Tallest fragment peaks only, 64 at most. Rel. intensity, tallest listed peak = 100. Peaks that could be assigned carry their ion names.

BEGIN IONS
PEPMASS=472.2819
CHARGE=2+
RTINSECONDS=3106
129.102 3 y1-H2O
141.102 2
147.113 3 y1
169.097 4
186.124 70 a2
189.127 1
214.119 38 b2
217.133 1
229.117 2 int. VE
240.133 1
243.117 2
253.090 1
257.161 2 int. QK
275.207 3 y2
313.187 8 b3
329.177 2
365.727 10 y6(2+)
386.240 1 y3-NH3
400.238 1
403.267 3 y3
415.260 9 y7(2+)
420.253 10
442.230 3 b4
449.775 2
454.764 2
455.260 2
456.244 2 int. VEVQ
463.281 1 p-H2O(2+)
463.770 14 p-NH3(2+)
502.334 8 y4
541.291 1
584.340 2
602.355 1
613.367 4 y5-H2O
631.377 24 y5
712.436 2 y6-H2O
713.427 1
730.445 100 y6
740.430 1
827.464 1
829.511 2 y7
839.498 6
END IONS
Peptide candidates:
1. NVVEVQKK - confident, 99%
Modified residues: none; Formula: C41H74N12O13; Matched intensity: 88%; Observed mass: 942.549 Da

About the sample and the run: Sample conditions: run type: standard. Fragmentation method: HCD. The peptides are synthetic standards.